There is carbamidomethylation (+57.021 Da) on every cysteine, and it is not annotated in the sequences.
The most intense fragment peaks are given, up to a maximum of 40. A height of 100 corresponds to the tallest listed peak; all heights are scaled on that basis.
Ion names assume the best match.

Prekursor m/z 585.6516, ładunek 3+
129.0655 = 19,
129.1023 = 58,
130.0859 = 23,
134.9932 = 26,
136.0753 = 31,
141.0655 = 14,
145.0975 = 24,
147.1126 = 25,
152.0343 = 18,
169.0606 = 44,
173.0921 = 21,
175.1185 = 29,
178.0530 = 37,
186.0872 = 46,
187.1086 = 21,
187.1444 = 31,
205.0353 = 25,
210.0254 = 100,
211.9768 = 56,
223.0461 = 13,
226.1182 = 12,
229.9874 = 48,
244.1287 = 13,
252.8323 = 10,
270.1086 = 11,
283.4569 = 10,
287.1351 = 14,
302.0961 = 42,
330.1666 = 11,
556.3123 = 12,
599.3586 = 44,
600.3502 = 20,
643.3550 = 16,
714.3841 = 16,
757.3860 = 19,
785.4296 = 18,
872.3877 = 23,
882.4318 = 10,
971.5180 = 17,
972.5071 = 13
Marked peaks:
y1-H2O: 129.1023
b2: 186.0872
y5: 599.3586
b2-NH3: 169.0606
y1: 147.1126
y1-NH3: 130.0859
y14++: 785.4296
y8: 971.5180
y6: 714.3841
b3: 287.1351
int(TID): 330.1666
b3-NH3: 270.1086
Peptide: GQTIDVLGRTDPNQIK, very likely, 90%
Calculated monoisotopic mass: 1753.9323 Da; Matched intensity: 32%; Organism: Leishmania tarentolae; Precursor neutral mass: 1753.933 Da

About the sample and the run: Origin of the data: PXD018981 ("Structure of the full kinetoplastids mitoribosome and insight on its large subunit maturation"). Species listed for the study: Leishmania tarentolae and Trypanosoma cruzi cruzi. The digest was prepared with trypsin. Fragment spectra were generated by HCD and measured on Q Exactive.